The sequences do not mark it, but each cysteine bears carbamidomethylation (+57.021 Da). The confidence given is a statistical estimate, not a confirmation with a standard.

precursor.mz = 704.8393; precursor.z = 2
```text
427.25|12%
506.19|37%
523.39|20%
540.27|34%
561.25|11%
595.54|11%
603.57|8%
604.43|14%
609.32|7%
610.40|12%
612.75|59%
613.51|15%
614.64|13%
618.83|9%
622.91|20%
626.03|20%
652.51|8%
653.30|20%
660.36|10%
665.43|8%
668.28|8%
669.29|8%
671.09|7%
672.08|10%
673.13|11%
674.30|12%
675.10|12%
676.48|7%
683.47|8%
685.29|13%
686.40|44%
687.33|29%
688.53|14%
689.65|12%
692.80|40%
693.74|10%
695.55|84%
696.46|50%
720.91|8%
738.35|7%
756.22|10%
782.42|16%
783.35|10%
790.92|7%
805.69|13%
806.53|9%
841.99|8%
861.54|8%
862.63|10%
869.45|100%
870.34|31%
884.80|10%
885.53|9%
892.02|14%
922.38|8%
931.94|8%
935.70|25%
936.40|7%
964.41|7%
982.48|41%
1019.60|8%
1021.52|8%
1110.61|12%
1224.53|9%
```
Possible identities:
#1 ALNQLSEFDESR (firm, 99%)
Matched intensity: 46%
Cleavages seen: 7 of 11
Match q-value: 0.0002
Protein match: Geranylgeranyl diphosphate synthase (KP509_24G046200, A0A8T2RXD4)
Protein positions: 345-356
Organism: Ceratopteris richardii
Observed mass: 1407.664 Da
Annotation:
* 869.45 = y7
* 695.55 = p-H2O^2+
* 612.75 = y10^2+
* 982.48 = y8
* 506.19 = y4
* 540.27 = b5
* 870.34 = y7 iso1
* 653.30 = y5
* 523.39 = b5-NH3
* 782.42 = y6
* 427.25 = b4
* 1110.61 = y9
* 610.40 = b6-NH3
* 783.35 = y6 iso1
* 885.53 = b8-H2O
* 1224.53 = y10
* 964.41 = y8-H2O
* 738.35 = b7-H2O
* 609.32 = b6-H2O

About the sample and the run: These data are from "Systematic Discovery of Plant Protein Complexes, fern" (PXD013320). Material from Ceratopteris richardii was analysed. Native protein complexes of fern (Ceratopteris richardii) frond extract were separated by size exclusion chromatography to profile co-fractionating proteins. Runs are consecutive fractions of a single separation, with no treatment comparison. Experimental condition: run type: fraction series; material: frond extract; extract: native extract, size exclusion chromatography. The peptides result from digestion with trypsin. Spectra from Orbitrap Fusion. Fragments were measured at unit resolution, so match them within 0.5 m/z.